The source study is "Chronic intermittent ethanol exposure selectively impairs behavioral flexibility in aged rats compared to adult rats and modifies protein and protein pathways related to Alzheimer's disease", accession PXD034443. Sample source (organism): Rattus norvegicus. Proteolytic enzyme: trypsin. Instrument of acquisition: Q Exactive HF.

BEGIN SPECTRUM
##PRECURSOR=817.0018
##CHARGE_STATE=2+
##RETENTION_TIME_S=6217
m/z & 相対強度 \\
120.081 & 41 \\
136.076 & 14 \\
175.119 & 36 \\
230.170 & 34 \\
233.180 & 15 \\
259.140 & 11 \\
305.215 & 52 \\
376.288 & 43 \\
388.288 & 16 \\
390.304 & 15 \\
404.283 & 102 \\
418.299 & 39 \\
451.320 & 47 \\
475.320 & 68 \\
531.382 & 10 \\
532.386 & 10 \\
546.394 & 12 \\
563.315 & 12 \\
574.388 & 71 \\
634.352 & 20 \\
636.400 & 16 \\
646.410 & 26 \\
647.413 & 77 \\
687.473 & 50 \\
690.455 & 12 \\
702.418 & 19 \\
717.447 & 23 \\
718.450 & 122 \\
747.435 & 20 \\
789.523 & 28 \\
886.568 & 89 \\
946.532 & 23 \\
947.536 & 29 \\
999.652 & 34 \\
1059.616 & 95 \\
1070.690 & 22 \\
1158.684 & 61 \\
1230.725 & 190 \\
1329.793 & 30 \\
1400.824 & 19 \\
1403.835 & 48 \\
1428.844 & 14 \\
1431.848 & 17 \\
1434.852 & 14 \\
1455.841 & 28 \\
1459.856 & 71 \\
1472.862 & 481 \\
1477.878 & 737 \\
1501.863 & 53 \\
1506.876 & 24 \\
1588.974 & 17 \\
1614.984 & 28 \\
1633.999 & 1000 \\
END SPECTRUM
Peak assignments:
- y1 +R, 175.119
- y5, 563.315
- y6 +A, 634.352
- y7 +L, 747.435
- y9 +QA, 946.532
- y10 +L, 1059.616
- y11 +V, 1158.684
- b1 +[TMTpro]-V, 404.283
- b2 +A, 475.320
- b3 +V, 574.388
- b4 +L, 687.473
- b6 +QA, 886.568
- b7 +L, 999.652
- b8 +A, 1070.690
- y2-17, 259.140
- a1, 376.288
- a3, 546.394
- tag ion, 305.215
Putative peptide: [TMTpro]-VAVLQALASTVTR 0.99
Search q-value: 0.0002; Taxon: Rattus norvegicus; Residues whose order the peaks leave open: Q5-A6, S9-T12